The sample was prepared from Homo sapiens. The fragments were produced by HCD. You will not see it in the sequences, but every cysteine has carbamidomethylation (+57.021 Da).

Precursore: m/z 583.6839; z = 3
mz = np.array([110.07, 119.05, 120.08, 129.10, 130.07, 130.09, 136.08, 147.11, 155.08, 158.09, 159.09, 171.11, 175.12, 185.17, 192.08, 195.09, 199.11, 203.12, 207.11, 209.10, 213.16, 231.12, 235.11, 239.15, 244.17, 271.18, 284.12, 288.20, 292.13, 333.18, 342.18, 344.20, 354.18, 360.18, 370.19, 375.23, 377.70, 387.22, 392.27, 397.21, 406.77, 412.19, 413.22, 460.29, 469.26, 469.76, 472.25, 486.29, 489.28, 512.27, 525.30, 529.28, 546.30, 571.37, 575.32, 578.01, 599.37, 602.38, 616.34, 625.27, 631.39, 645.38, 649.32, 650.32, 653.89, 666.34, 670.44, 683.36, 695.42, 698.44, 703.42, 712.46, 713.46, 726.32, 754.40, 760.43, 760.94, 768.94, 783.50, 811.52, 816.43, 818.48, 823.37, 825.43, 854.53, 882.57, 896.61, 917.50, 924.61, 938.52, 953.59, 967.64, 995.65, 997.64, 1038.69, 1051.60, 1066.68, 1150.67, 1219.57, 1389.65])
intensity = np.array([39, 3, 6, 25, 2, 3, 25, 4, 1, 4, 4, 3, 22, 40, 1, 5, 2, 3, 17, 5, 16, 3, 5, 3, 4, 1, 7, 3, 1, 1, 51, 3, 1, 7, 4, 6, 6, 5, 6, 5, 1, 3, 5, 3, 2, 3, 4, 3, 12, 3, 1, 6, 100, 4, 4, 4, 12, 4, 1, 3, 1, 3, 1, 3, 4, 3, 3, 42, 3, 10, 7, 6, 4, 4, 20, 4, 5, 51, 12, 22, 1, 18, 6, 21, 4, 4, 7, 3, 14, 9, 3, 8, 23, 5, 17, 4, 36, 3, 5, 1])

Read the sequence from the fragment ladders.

Since the precursor at m/z 583.6839 has charge 3+, its neutral mass is 1748.030 Da.

y series, C-terminal end first, starting from the mass of water plus a proton (19.018):
y1 175.12: +156.10 = R
y2 288.20: +113.08 = L/I
y3 375.23: +87.03 = S
y4 489.28: +114.05 = N
y5 546.30: +57.02 = G
y6 683.36: +137.06 = H
y7 754.40: +71.04 = A
y8 825.43: +71.03 = A
y9 938.52: +113.09 = L/I
y10 1051.60: +113.08 = L/I
y11 1150.67: +99.07 = V
Between the last y ion and the whole peptide (MH+): 598.37 = an unresolved gap

b ions: N-terminus first, starting mass one proton (1.007):
b(n) 599.37: +598.36 = an unresolved gap
b(n) 698.44: +99.07 = V
b(n) 811.52: +113.08 = L/I
b(n) 924.61: +113.09 = L/I
b(n) 995.65: +71.04 = A
b(n) 1066.68: +71.03 = A

So far the sequence reads (598.36 Da)VLLAAHGNSLR, with masses in place of the unread parts. L is written for L/I.

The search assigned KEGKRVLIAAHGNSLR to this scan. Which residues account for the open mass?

598.36 = KEGKR (calculated 598.355)
Peptide mass: 1748.017 Da (calculated).

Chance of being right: 99%
Explained peaks:
110.07 → imm(H)
158.09 → y1-NH3
175.12 → y1
185.17 → internal VL-CO
195.09 → internal HG
209.10 → internal AH
213.16 → internal VL
271.18 → y2-NH3
288.20 → y2
333.18 → y6-H2O 2+
342.18 → y6 2+
375.23 → y3
377.70 → y7 2+
413.22 → y8 2+
469.76 → y9 2+
472.25 → y4-NH3
489.28 → y4
529.28 → y5-NH3
546.30 → y5
578.01 → precursor-NH3 3+
599.37 → b5
602.38 → b11 2+
645.38 → y12-NH3 2+
653.89 → y12 2+
666.34 → y6-NH3
670.44 → a6
683.36 → y6
698.44 → b6
754.40 → y7
811.52 → b7
825.43 → y8
896.61 → a8
924.61 → b8
938.52 → y9
967.64 → a9
995.65 → b9
1038.69 → a10
1051.60 → y10
1066.68 → b10
1150.67 → y11